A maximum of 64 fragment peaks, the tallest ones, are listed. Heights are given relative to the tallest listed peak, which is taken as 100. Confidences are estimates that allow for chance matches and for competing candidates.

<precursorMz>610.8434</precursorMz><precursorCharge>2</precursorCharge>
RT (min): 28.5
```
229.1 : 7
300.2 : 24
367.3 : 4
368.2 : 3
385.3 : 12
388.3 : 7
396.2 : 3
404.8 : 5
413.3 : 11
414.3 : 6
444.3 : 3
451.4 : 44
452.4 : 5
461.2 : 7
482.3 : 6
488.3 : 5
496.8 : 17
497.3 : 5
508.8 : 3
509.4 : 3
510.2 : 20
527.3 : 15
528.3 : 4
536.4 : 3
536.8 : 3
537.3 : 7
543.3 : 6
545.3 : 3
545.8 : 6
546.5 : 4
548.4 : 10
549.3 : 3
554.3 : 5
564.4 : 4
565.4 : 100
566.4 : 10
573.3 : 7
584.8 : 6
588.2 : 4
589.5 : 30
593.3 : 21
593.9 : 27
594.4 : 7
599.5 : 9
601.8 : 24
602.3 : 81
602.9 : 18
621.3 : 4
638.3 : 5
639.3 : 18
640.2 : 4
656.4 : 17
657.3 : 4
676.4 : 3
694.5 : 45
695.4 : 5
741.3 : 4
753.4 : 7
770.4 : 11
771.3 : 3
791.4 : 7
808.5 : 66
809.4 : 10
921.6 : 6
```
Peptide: IDALNENK[+304.2071] (confidence 99%)
Mods: a TMTpro tag on K8 | Elemental formula: C46[13C]7H90N12[15N]2O18 | Theoretical neutral mass: 1219.6733 Da | Precursor error: -0.9 ppm | Explained intensity: 70% | Bonds covered: 6 of 7 | Protein: Beta-lactoglobulin (LGB, P02754) | Location: 100-107 | Species: Bos taurus | Precursor neutral mass: 1219.672 Da | Residues whose order the peaks leave open: I1-D2
Explained peaks: y1 451.4; y2 565.4; y3 694.5; y4 808.5; y4++ 404.8; y5 921.6; y6++ 496.8; b2 229.1; b3 300.2; b4 413.3; b5 527.3; b6 656.4; b7 770.4; y2-NH3 548.4; y3-H2O 676.4; y4-NH3 791.4; b5-H2O 509.4; b5-NH3 510.2; b6-H2O 638.3; b6-NH3 639.3; b7-NH3 753.4; a4 385.3; prec-H2O++ 602.3; y1 isotope 452.4; b5 isotope 528.3; y2-NH3 isotope 549.3; y2 isotope 566.4; b6-NH3 isotope 640.2; b6 isotope 657.3; y3 isotope 695.4; b7 isotope 771.3; y4 isotope 809.4

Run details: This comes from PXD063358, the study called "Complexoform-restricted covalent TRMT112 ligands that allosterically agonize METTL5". Sample species: Homo sapiens. Conditions of this sample: strain: Ramos; material: cells; extract: streptavidin enrichment of probe-labelled proteins (protein-directed ABPP); method: TMT multiplex, MS3, Orbitrap; multiplexed conditions: DMSO or competitors FWG-1A, FWG-1B, FWG-2A, FWG-2B (50 µM, 3 h) followed by alkyne probes FWG-3A, FWG-3B, FWG-4A, FWG-4B (10 µM, 1 h); fraction: 03. Enzymatic digestion was performed using trypsin. How were the ions fragmented? By CID. Fragment masses are of low resolution, good to about 0.5 m/z.